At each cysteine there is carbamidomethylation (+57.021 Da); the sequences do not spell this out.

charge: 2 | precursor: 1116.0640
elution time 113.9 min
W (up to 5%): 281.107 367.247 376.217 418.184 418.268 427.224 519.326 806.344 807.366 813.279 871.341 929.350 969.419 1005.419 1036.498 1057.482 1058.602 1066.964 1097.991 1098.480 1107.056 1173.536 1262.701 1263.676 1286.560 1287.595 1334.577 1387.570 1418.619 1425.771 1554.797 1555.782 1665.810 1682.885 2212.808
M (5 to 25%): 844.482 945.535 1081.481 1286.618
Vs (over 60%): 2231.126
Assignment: ISYGGAQEYFGITPDITTLGK (prob. 90%)
Molecular formula: C102H155N23O33
Monoisotopic mass: 2230.1158 Da
Share of listed intensity explained: 72%
Bonds covered: 9 of 20
Stretches of unproven order: I1-A6, F10-G11, P14-I16, T18-K21
Explained peaks: precursor = 2231.13, y9 = 945.54, b12 = 1286.62, y8 = 844.48, y12 = 1262.70, b10-18 = 1098.48, precursor-18(2+) = 1107.06, y13 = 1425.77, b9 = 969.42, y15-17 = 1665.81, b11 = 1173.54, y14 = 1554.80, y4 = 418.27, int ITPD = 427.22, y5 = 519.33, y10 = 1058.60, y15 = 1682.89

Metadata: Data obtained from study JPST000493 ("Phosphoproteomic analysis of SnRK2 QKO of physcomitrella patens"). Experimental condition: organism: Physcomitrella patens. Protein cleavage by trypsin. The spectra were recorded on TripleTOF 5600.